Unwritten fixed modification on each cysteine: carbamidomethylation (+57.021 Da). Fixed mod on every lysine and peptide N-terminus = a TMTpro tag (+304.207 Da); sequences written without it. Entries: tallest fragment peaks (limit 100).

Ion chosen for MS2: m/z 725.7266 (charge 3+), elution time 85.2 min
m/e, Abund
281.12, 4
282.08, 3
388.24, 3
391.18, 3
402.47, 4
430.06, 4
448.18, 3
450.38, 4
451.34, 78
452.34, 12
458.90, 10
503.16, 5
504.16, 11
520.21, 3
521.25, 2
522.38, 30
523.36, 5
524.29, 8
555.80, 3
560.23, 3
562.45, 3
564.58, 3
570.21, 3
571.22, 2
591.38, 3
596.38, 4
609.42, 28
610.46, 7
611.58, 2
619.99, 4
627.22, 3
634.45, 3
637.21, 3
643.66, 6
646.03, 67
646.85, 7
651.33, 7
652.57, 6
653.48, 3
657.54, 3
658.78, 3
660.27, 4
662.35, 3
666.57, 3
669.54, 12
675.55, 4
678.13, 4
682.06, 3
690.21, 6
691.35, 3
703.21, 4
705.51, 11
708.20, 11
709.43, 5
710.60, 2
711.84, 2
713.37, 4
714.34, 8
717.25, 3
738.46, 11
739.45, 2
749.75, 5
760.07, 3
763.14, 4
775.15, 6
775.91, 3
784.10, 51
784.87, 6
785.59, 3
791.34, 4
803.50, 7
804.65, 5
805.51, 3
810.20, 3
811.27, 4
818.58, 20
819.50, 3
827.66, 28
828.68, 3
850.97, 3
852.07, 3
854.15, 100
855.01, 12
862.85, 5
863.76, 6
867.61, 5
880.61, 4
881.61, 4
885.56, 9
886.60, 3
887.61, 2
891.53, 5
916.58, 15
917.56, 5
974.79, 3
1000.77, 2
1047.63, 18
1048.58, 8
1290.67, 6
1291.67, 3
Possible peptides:
  GEAQLLMNEFESAK (confidence 99%)
Modifications: only the fixed ones | Molecular formula: C83[13C]14H157N19[15N]4O30S | Matched intensity: 62% | Backbone bonds with an ion: 9 of 13 | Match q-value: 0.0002 | Taxon: Homo sapiens | Measured neutral mass: 2174.158 Da | Order not fixed by the main ion series: G1-A3, Q4-L5, N8-E9
Peak identities:
451.34 y1 +K
522.38 y2 +A
609.42 y3 +S
738.46 y4 +E
885.56 y5 +F
562.45 b3 +GEA
803.50 b5 +QL
916.58 b6 +L
458.90 b6 2+
1047.63 b7 +M
1290.67 b9 +NE
646.03 b9 2+
784.10 b11 2+ +FE
827.66 b12 2+ +S
591.38 y3-H2O
818.58 b12-H2O 2+
854.15 b13-H2O 2+
452.34 y1 isotope
523.36 y2 isotope
610.46 y3 isotope
739.45 y4 isotope
886.60 y5 isotope
917.56 b6 isotope
1048.58 b7 isotope
1291.67 b9 isotope

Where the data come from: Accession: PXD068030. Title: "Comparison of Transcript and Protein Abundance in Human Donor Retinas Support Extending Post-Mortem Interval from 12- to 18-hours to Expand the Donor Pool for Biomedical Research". Species of origin: Homo sapiens. The sample: material: retina (macular punch inferior to fovea); mixed in multiplex: post-mortem interval 12 h and 18 h, 7 donors; fraction: high pH fraction 24% acetonitrile. Proteolytic enzyme: trypsin. Measured on Orbitrap Eclipse (CID). Fragments were measured at unit resolution, so match them within 0.5 m/z.